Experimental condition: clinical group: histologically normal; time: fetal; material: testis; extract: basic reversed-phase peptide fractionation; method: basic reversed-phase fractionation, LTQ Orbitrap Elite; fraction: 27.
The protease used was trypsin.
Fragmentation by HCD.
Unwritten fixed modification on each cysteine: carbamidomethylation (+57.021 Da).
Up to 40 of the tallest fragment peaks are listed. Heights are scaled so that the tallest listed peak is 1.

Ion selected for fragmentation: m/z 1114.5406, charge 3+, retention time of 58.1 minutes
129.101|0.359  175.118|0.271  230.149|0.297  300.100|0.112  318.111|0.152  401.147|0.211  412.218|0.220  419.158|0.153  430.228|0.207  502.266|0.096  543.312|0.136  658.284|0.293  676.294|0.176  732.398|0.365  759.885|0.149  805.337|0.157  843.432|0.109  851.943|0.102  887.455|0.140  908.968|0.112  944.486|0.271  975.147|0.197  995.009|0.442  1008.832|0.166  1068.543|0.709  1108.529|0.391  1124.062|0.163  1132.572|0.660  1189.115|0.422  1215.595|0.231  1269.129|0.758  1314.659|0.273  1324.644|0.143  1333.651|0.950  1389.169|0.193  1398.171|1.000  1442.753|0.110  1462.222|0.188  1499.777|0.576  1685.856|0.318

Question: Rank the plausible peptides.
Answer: EGMTKEECLQFTANALALAMERDGSSGGVIR
Confidence in the match: 99%
Competing matches: none

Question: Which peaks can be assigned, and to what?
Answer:
* 1398.171 = y26²⁺
* 1333.651 = y25²⁺
* 1269.129 = y24²⁺
* 1068.543 = y21²⁺
* 1132.572 = y11
* 995.009 = y20²⁺
* 1189.115 = y23²⁺
* 1108.529 = p-H2O³⁺
* 732.398 = y8
* 1685.856 = y17-NH3
* 230.149 = int. TK
* 658.284 = b6-H2O
* 944.486 = y19²⁺
* 175.118 = y1
* 401.147 = b4-H2O
* 1389.169 = y26-H2O²⁺
* 1462.222 = y27²⁺
* 676.294 = b6
* 1008.832 = y28³⁺
* 1124.062 = y22-NH3²⁺
* 805.337 = b7
* 419.158 = b4
* 318.111 = b3
* 759.885 = y15²⁺
* 1324.644 = y25-H2O²⁺
* 300.100 = b3-H2O
* 908.968 = y18²⁺
* 843.432 = y17-NH3²⁺
* 851.943 = y17²⁺
* 502.266 = y10²⁺